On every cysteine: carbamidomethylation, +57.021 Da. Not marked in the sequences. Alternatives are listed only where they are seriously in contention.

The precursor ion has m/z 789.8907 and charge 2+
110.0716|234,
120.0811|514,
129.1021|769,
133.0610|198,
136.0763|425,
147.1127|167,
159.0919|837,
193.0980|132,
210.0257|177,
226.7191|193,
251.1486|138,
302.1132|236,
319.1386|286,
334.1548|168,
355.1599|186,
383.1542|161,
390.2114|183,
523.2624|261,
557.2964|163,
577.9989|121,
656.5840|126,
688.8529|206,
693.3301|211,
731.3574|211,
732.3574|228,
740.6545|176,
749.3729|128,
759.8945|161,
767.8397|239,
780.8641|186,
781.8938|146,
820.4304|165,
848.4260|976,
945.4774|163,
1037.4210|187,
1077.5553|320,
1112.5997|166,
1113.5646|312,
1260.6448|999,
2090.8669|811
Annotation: 110.0716 [imm H], 120.0811 [imm F], 133.0610 [y1], 159.0919 [imm W], 302.1132 [y2-NH3], 319.1386 [y2], 334.1548 [int. FW], 523.2624 [b5], 557.2964 [b11^2], 731.3574 [y6], 820.4304 [a8], 848.4260 [b8], 945.4774 [b9], 1113.5646 [b11], 1260.6448 [b12]
Possible peptides:
1. VTGQHPEVPPAFWN, 0.85
PTMs: none
Theoretical neutral mass: 1577.7627 Da
Matched intensity: 49%
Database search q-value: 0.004
Protein match: Nucleolar complex protein 4 homolog (NOC4L, Q9BVI4)
Residues: 195-208
Observed mass: 1577.767 Da

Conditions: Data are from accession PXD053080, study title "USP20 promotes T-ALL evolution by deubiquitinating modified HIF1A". Sample source (organism): Homo sapiens. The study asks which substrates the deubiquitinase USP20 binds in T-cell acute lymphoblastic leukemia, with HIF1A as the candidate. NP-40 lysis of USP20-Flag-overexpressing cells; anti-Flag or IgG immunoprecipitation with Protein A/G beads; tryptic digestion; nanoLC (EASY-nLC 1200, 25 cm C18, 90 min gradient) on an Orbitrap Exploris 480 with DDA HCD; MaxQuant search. Sample conditions: material: cell lysate immunoprecipitate; genotype: USP20-Flag overexpression; treatment: control IgG pull-down. Proteins were cut into peptides with trypsin. Recorded on Orbitrap Exploris 480. These are deconvoluted peaks, so an ion of higher charge, the precursor included, can appear at its 1+ m/z.